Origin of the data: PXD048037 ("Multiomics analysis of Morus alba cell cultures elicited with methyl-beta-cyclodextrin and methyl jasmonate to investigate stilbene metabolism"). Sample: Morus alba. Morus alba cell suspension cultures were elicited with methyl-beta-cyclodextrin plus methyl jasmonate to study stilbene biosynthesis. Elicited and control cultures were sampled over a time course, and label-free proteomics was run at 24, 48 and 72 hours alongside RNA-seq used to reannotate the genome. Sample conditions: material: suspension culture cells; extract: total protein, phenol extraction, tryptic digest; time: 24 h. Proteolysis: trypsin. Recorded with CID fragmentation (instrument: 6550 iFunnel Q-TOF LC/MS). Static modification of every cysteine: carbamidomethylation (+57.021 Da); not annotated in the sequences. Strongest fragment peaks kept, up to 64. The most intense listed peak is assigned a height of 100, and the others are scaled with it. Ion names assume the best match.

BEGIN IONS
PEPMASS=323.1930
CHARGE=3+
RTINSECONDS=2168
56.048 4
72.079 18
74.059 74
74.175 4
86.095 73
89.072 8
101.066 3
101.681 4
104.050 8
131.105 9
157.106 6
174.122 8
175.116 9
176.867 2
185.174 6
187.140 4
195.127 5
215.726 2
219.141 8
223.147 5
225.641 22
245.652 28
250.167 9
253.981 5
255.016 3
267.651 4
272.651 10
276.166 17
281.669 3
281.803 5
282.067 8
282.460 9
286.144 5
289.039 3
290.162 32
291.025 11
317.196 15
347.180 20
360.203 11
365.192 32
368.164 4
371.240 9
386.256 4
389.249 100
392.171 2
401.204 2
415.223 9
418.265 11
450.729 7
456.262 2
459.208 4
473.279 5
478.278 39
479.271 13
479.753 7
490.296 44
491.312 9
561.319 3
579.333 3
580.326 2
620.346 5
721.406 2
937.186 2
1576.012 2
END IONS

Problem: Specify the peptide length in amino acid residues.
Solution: The peptide has 8 residues.

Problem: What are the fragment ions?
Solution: [(175.116, "y1 +R"), (276.166, "y2 +T"), (389.249, "y3 +L"), (195.127, "y3(2+)"), (490.296, "y4 +T"), (245.652, "y4(2+)"), (365.192, "b3 +HLN"), (478.278, "b4 +I"), (579.333, "b5 +T"), (290.162, "b5(2+)"), (157.106, "y1-H2O"), (371.240, "y3-H2O"), (473.279, "y4-NH3"), (347.180, "b3-H2O"), (561.319, "b5-H2O"), (317.196, "p-H2O(3+)"), (74.059, "immonium T"), (86.095, "immonium L/I")]

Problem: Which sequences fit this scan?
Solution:
#1 HLNITLTR - 95%

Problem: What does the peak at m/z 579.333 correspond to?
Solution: The ion b5 gives the peak at m/z 579.333; it corresponds to the first 5 residues (HLNIT), charge 1+.

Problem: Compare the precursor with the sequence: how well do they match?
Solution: Calculated m/z 323.1943 implies an error of -4.0 ppm.